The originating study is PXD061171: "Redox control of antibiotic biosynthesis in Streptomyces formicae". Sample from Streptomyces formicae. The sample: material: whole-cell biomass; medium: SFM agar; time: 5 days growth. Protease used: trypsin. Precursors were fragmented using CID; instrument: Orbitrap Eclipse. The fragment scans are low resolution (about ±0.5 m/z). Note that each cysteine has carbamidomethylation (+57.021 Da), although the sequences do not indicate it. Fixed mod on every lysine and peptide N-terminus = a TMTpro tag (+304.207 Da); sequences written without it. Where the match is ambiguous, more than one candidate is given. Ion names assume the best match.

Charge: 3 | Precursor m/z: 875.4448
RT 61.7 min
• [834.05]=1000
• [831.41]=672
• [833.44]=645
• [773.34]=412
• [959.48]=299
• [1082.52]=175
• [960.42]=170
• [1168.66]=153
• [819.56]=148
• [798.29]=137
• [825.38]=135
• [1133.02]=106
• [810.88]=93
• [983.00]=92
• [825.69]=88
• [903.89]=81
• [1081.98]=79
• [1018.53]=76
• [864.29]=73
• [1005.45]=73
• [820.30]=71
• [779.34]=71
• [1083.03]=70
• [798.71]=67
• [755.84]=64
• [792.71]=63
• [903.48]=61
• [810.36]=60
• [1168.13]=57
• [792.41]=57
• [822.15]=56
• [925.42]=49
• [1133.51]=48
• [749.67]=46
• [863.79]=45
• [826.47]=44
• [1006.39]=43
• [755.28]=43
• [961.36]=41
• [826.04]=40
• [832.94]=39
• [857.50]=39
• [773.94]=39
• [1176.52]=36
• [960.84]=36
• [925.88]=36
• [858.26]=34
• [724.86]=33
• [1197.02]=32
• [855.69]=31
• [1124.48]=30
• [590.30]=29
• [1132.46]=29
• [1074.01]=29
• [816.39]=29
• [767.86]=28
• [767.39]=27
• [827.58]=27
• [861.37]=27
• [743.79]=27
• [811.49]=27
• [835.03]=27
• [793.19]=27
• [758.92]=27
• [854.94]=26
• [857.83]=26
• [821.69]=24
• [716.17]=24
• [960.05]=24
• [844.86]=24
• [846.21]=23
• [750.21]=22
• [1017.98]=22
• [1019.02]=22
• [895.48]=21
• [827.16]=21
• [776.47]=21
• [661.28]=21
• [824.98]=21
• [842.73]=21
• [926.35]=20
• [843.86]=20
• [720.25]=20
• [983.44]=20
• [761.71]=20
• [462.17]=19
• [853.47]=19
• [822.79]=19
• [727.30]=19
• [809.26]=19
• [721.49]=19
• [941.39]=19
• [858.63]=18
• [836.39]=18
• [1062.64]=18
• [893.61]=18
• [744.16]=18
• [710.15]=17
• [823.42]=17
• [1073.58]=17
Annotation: 590.30 = y6; 661.28 = y7; 810.88 = y14(2+); 819.56 = b5; 833.44 = b10(2+); 903.89 = y15(2+); 959.48 = y10; 983.00 = b13(2+); 1005.45 = b6; 1006.39 = b6 M+1; 1082.52 = b15(2+); 1133.02 = b16(2+); 1176.52 = b8
Likeliest peptide: DANDVWGNGKPSNAQTAGVD [99%]
Modified residues: only the fixed ones; Formula: C99[13C]14H176N28[15N]4O39; Backbone bonds with an ion: 8 of 19; Protein: Neutral metalloproteinase (KY5_0630c, A0A291Q2C1); Taxon: Streptomyces formicae; Measured neutral mass: 2623.313 Da; Order not fixed by the main ion series: D1-V5, G7-N8, G9-K10, P11-N13, A17-D20